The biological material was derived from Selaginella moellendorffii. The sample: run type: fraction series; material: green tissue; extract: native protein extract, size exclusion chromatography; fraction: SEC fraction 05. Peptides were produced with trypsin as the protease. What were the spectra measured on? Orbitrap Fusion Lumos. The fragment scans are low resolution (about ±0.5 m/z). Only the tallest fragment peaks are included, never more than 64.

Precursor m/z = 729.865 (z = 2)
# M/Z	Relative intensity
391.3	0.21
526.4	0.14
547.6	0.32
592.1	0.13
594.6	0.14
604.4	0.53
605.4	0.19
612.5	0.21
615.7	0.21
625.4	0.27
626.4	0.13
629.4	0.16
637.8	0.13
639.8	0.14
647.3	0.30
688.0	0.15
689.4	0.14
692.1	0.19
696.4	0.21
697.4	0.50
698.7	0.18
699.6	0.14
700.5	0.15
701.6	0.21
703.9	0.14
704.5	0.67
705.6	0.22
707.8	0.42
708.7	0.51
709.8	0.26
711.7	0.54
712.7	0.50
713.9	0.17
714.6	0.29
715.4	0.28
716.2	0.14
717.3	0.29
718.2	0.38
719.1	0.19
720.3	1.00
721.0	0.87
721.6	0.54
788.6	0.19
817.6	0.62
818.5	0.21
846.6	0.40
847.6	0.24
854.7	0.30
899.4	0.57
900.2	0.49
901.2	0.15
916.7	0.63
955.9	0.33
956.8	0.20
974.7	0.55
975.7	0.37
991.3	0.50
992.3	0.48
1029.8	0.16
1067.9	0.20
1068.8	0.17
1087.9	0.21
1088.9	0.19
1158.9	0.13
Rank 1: QGDELVLGNVGDSR (prob. 99%)
Modifications: none
Calculated mass: 1457.7110 Da
Neutral mass: 1457.715 Da
Order not fixed by the main ion series: Q1-D3, N9-R14
Assignments: 526.4 is b5-NH3+, 625.4 is b6-NH3+, 626.4 is b6-NH3+ iso1, 629.4 is y6-H2O+, 647.3 is y6+, 704.5 is y7+, 705.6 is y7+ iso1, 721.0 is precursor-H2O++, 817.6 is y8+, 818.5 is y8+ iso1, 916.7 is y9+, 1029.8 is y10+, 1158.9 is y11+